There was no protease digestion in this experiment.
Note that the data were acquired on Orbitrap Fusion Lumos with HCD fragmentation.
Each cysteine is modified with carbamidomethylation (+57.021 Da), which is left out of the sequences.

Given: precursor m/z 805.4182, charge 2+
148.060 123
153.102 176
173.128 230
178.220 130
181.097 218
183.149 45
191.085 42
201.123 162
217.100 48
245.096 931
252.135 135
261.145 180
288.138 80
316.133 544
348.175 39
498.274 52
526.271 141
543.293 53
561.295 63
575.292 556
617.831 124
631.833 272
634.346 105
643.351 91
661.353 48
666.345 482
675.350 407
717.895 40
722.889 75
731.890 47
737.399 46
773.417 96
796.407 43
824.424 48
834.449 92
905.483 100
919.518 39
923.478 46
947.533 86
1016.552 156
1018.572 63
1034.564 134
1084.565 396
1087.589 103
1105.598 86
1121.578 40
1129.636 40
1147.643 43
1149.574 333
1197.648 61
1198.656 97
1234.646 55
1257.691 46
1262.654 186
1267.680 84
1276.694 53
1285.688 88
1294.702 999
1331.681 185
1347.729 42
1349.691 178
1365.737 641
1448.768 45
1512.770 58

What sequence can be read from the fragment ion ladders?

The precursor sits at m/z 805.4182 with charge 2+, so the neutral mass is 1608.822 Da.

The y-ion series, read from the C-terminus, with a start of 19.018 (water plus a proton):
y1 148.060: +129.042 = E
y2 261.145: +113.085 = L/I
y3 348.175: +87.030 = S
y(n) 1084.565: +736.390 = a gap that this step does not resolve
y(n) 1197.648: +113.083 = L/I
y(n) 1294.702: +97.054 = P
y(n) 1365.737: +71.035 = A
y(n) 1512.770: +147.033 = M(+15.99)
Subtracting the last y ion from MH+: 97.06 = P

Reading from the N-terminal end, the b series starts at a proton (1.007):
b2 245.096: +244.089 = a gap that could be D + E, or M(+15.99) + P
b3 316.133: +71.037 = A
b5 526.271: +210.138 = a gap that could be L/I + P
b(n) 923.478: +397.207 = a gap that this step does not resolve
b(n) 1149.574: +226.096 = a gap that could be E + P
b(n) 1262.654: +113.080 = L/I
b(n) 1349.691: +87.037 = S
Remaining mass between the last b ion and MH+ - H2O: 242.13 = a gap that could be E + L/I, or K + N

Sequence with mass gaps: PM(ox)APL[gap 397.207][gap 226.096]LSLE. L stands for leucine or isoleucine, which have the same mass.

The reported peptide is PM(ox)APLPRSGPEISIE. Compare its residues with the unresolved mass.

PRSG accounts for the 397.207 gap (calc. 397.207).
PE accounts for the 226.096 gap (calc. 226.095).
Whole peptide: calculated 1608.818 Da, measured 1608.822.

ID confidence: near certain
Peak annotations: [(1294.702, "y12"), (245.096, "b2"), (1365.737, "y13"), (575.292, "b11^2"), (316.133, "b3"), (666.345, "b13-18^2"), (675.350, "b13^2"), (1084.565, "y10"), (1149.574, "b11"), (631.833, "b12^2"), (173.128, "int(IS-28)"), (181.097, "b2-64"), (1262.654, "b12"), (1331.681, "b13-18"), (261.145, "y2"), (1349.691, "b13"), (201.123, "int(IS)"), (526.271, "b5"), (252.135, "b3-64"), (148.060, "y1"), (1198.656, "b12-64"), (773.417, "parent-64^2"), (1285.688, "b13-64"), (288.138, "a3"), (722.889, "b14-18^2"), (1197.648, "y11"), (1512.770, "y14"), (1276.694, "y12-18"), (498.274, "a5"), (217.100, "a2"), (731.890, "b14^2"), (923.478, "b9"), (1448.768, "y14-64"), (796.407, "parent-18^2"), (1347.729, "y13-18"), (1121.578, "a11"), (348.175, "y3")]